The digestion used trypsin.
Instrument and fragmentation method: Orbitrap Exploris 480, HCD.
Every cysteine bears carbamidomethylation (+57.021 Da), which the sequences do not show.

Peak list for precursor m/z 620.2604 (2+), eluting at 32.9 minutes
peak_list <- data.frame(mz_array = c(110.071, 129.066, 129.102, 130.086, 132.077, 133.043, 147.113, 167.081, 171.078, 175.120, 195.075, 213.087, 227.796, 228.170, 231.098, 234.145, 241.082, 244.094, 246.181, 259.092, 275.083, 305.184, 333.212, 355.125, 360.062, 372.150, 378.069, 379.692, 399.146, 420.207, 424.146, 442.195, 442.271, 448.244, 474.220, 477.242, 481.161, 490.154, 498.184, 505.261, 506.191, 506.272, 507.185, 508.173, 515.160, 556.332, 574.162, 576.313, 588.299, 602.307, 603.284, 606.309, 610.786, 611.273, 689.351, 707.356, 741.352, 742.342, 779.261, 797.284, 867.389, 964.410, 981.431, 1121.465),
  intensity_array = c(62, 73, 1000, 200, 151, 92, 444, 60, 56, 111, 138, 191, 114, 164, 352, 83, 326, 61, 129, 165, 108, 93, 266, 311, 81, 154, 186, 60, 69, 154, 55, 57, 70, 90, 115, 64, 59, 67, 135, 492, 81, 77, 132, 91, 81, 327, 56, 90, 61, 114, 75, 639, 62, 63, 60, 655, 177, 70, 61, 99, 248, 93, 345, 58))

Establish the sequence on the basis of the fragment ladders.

At charge 2+, a precursor m/z of 620.2604 gives a neutral mass of 1238.506 Da.

Reading from the C-terminal end, the y series starts at water plus a proton (19.018):
y1 147.113: +128.095 = K
y2 246.181: +99.068 = V
y3 333.212: +87.031 = S
y4 448.244: +115.032 = D
y5 505.261: +57.017 = G
y6 606.309: +101.048 = T
y7 707.356: +101.047 = T
y8 867.389: +160.033 = C(+57.02)
y9 981.431: +114.042 = N
Intact peptide (MH+) less the final y ion: 258.08 = possibly E + E

From these steps alone: [258.08]NCTTGDSVK.

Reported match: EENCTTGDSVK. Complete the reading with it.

The gap of 258.08 is EE, calculated 258.085.
Total: 1238.508 Da calculated, 1238.506 Da from the precursor.

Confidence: almost certain
Assigned peaks: 147.113 y_1, 246.181 y_2, 333.212 y_3, 448.244 y_4, 505.261 y_5, 606.309 y_6, 707.356 y_7, 867.389 y_8, 981.431 y_9, 259.092 b_2, 129.102 y_1-H2O, 130.086 y_1-NH3, 228.170 y_2-H2O, 588.299 y_6-H2O, 689.351 y_7-H2O, 964.410 y_9-NH3, 241.082 b_2-H2O, 355.125 b_3-H2O, 515.160 b_4-H2O, 231.098 a_2, 244.094 int. EN, 275.083 int. NC, 133.043 imm. C(cam)